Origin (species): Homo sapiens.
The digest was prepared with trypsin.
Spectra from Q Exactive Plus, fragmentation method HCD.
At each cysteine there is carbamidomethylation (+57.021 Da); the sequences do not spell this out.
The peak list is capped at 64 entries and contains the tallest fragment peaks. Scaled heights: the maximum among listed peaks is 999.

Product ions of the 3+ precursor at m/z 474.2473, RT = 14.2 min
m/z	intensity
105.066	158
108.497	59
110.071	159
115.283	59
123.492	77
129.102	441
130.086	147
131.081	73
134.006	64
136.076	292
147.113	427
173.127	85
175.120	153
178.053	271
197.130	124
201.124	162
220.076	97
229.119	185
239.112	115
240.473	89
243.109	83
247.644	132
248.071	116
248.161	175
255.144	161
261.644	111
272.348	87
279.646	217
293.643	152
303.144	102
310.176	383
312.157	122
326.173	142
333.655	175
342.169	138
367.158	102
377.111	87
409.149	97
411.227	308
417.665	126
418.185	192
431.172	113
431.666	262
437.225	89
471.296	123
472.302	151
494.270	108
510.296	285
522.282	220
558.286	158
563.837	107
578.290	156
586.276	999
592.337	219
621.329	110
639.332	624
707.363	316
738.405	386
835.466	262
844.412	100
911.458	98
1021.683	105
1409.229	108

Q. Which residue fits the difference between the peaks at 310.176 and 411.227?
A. That is a gap of 101.051, so it matches threonine (T) (residue mass 101.048).

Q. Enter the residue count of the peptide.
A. The peptide has 12 residues.

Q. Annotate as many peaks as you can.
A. {"y1": 147.113, "y2": 310.176, "y3": 411.227, "y4": 510.296, "y5": 639.332, "y6": 738.405, "y7": 835.466, "b3": 418.185, "b5": 586.276, "b5^2": 293.643, "b6^2": 342.169, "b8": 911.458, "y1-18": 129.102, "y1-17": 130.086, "y5-18": 621.329, "b5-64": 522.282, "b6-17^2": 333.655, "a5": 558.286, "int VT-28": 173.127, "int PV": 197.130, "int VT": 201.124, "int VE": 229.119, "int PVE": 326.173, "imm Y": 136.076}

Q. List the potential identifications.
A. M[Oxidation]NRPAPVEVTYK (confident, 99%)